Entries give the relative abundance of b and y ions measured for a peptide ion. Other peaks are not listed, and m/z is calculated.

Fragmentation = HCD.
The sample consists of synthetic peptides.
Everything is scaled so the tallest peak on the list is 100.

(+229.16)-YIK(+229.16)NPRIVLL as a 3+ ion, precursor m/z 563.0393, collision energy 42
(132.102,12) = y1
(245.186,16) = y2
(393.234,28) = b1
(432.291,37) = b3^2
(489.313,100) = b4^2
(506.318,23) = b2
(537.839,11) = b5^2
(591.400,8) = y8^2
(615.890,4) = b6^2
(647.942,9) = y9^2
(672.432,3) = b7^2
(721.966,5) = b8^2
(824.535,5) = y7
(977.618,2) = b4
(1181.793,2) = y8
(1294.877,1) = y9

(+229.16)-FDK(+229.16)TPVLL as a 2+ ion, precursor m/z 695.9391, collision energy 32
(245.186,5) = y2
(377.239,5) = b1
(441.307,4) = y4
(475.789,26) = b4^2
(492.266,21) = b2
(524.316,3) = b5^2
(573.850,100) = b6^2
(630.392,81) = b7^2
(849.523,2) = b3
(899.613,9) = y6
(950.571,5) = b4
(1014.640,4) = y7
(1146.692,2) = b6

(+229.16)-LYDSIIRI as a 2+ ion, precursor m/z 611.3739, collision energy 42
(132.102,4) = y1
(288.203,16) = y2
(343.254,42) = b1
(401.287,8) = y3
(506.318,17) = b2
(514.371,3) = y4
(545.827,7) = b7^2
(601.403,63) = y5
(621.345,97) = b3
(708.377,100) = b4
(716.430,6) = y6
(821.461,45) = b5
(879.493,22) = y7
(934.545,13) = b6

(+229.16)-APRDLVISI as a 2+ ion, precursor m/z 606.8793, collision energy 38
(132.102,16) = y1
(219.134,65) = y2
(301.207,28) = b1
(332.218,6) = y3
(335.198,100) = b4^2
(391.740,28) = b5^2
(441.274,89) = b6^2
(497.816,84) = b7^2
(541.332,53) = b8^2
(554.361,1) = b3
(669.388,8) = b4
(782.472,9) = b5
(881.541,37) = b6
(912.551,22) = y8
(994.625,14) = b7
(1081.657,4) = b8

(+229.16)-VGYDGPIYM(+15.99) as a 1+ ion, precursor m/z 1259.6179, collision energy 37
(329.117,5) = y2
(329.239,23) = b1
(386.260,23) = b2
(549.323,17) = b3
(664.350,100) = b4
(721.372,27) = b5
(818.425,14) = b6
(931.509,14) = b7
(1094.572,3) = b8

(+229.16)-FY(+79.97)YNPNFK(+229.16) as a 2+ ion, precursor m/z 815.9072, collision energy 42
(367.724,1) = y4^2
(376.276,67) = y1
(377.239,100) = b1
(506.277,1) = y6^2
(523.344,40) = y2
(620.268,47) = b2
(637.387,13) = y3
(734.440,82) = y4
(783.332,17) = b3
(848.483,12) = y5
(897.375,53) = b4
(994.427,3) = b5
(1011.546,5) = y6
(1108.470,5) = b6
(1254.576,2) = y7
(1255.539,2) = b7

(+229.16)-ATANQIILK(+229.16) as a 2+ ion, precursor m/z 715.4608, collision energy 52
(301.207,100) = b1
(358.268,3) = y4^2
(376.276,38) = y1
(402.255,79) = b2
(473.292,43) = b3
(489.360,19) = y2
(587.335,62) = b4
(602.444,7) = y3
(715.394,39) = b5
(828.478,3) = b6

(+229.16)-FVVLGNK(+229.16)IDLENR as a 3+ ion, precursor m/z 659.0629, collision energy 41
(175.119,100) = y1
(289.162,49) = y2
(377.239,49) = b1
(476.307,43) = b2
(531.289,77) = y4
(558.832,6) = y7^2
(575.375,40) = b3
(608.895,19) = b7^2
(644.365,13) = y9^2
(646.315,11) = y5
(665.437,11) = b8^2
(688.460,15) = b4
(700.907,11) = y10^2
(722.950,43) = b9^2
(745.481,6) = b5
(750.441,11) = y11^2
(759.400,9) = y6
(779.492,6) = b10^2
(799.975,9) = y12^2
(844.013,6) = b11^2
(901.035,6) = b12^2

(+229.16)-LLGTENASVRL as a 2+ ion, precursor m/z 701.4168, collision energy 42
(132.102,2) = y1
(288.203,11) = y2
(343.254,100) = b1
(387.271,7) = y3
(456.338,34) = b2
(474.303,6) = y4
(513.360,22) = b3
(545.341,8) = y5
(614.407,25) = b4
(635.869,9) = b10^2
(659.383,24) = y6
(743.450,37) = b5
(788.426,5) = y7
(857.493,31) = b6
(889.474,5) = y8
(928.530,15) = b7
(946.495,42) = y9
(1015.562,17) = b8
(1059.579,37) = y10

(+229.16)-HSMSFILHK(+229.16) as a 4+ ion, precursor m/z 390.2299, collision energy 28
(184.118,25) = b1^2
(227.634,28) = b2^2
(257.171,73) = y2^2
(293.154,7) = b3^2
(313.713,27) = y3^2
(336.670,18) = b4^2
(367.229,52) = b1
(370.255,13) = y4^2
(376.276,100) = y1
(394.881,5) = b8^3
(410.205,13) = b5^2
(443.789,18) = y5^2
(454.261,43) = b2
(466.747,9) = b6^2
(487.305,68) = y6^2
(513.335,91) = y2
(552.826,15) = y7^2
(585.302,4) = b3
(596.341,6) = y8^2
(626.419,29) = y3
(672.334,14) = b4
(739.503,4) = y4
(819.402,29) = b5
(932.486,8) = b6

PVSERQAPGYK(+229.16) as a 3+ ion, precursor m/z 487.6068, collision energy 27
(197.128,10) = b2
(347.210,16) = y4^2
(349.185,2) = b6^2
(376.276,6) = y1
(382.729,1) = y5^2
(384.704,9) = b7^2
(433.230,1) = b8^2
(461.741,2) = b9^2
(524.809,2) = y7^2
(539.339,3) = y2
(589.330,3) = y8^2
(596.361,8) = y3
(632.846,100) = y9^2
(682.380,29) = y10^2
(693.413,11) = y4
(768.400,8) = b7
(922.474,1) = b9

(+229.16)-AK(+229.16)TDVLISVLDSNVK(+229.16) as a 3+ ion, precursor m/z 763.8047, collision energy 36
(301.207,2) = b1
(329.736,1) = b2^2
(376.276,38) = y1
(380.260,1) = b3^2
(437.774,96) = b4^2
(475.344,15) = y2
(487.308,48) = b5^2
(543.850,100) = b6^2
(589.387,14) = y3
(600.392,60) = b7^2
(643.908,70) = b8^2
(658.465,1) = b2
(676.419,42) = y4
(693.442,13) = b9^2
(749.984,7) = b10^2
(791.446,50) = y5
(807.498,18) = b11^2
(851.014,3) = b12^2
(874.540,11) = b4
(904.530,42) = y6
(908.035,3) = b13^2
(957.569,2) = b14^2
(973.608,11) = b5
(995.103,1) = y14^2
(1003.599,13) = y7
(1086.692,16) = b6
(1090.631,30) = y8
(1199.776,7) = b7
(1203.715,9) = y9
(1286.808,5) = b8
(1316.799,3) = y10
(1385.877,2) = b9
(1415.867,4) = y11